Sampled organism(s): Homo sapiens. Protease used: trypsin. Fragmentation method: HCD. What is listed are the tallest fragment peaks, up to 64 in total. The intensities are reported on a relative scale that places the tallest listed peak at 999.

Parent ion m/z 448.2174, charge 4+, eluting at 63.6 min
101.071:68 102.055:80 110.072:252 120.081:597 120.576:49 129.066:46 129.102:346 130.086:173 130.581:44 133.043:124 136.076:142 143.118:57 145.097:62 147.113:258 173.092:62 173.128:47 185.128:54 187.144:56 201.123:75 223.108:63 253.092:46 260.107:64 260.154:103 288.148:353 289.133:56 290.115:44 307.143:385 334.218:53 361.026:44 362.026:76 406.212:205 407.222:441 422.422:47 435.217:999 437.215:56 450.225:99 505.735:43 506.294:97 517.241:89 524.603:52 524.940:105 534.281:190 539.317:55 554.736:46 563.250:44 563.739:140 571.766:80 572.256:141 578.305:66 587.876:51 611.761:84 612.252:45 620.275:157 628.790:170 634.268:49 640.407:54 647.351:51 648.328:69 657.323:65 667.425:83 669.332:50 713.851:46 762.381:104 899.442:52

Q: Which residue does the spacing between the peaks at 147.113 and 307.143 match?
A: Gap of 160.030 observed, consistent with residue mass 160.031 for cysteine (C) with carbamidomethylation.

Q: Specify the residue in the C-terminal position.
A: K, lysine.

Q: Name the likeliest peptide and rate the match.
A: RMFVNNEHDLQVC[Carbamidomethyl]K 99%

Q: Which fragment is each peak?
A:
| m/z | ion |
|---|---|
| 101.071 | imm. Q |
| 102.055 | imm. E |
| 110.072 | imm. H |
| 120.081 | imm. F |
| 129.102 | y1-H2O |
| 130.086 | y1-NH3 |
| 133.043 | imm. C(cam) |
| 147.113 | y1 |
| 253.092 | int(HD) |
| 260.107 | int(VC[Carbamidomethyl]) |
| 260.154 | a2 |
| 288.148 | b2 |
| 289.133 | y2-H2O |
| 290.115 | y2-NH3 |
| 307.143 | y2 |
| 406.212 | y3 |
| 407.222 | a3 |
| 435.217 | b3 |
| 450.225 | y7^2 |
| 505.735 | b8-H2O^2 |
| 506.294 | a4 |
| 517.241 | y4-NH3 |
| 534.281 | b4 |
| 563.250 | b9-H2O^2 |
| 563.739 | b9-NH3^2 |
| 571.766 | y9^2 |
| 572.256 | b9^2 |
| 620.275 | b10-NH3^2 |
| 628.790 | b10^2 |
| 647.351 | y5 |
| 648.328 | b5 |
| 762.381 | b6 |
| 899.442 | y7 |

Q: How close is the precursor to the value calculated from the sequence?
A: Computed m/z 448.2173, giving +0.3 ppm error.

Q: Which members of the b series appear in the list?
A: b2, b3, b4, b5, b6, b9 and b10.

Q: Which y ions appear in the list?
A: y1, y2, y3, y5, y7 and y9.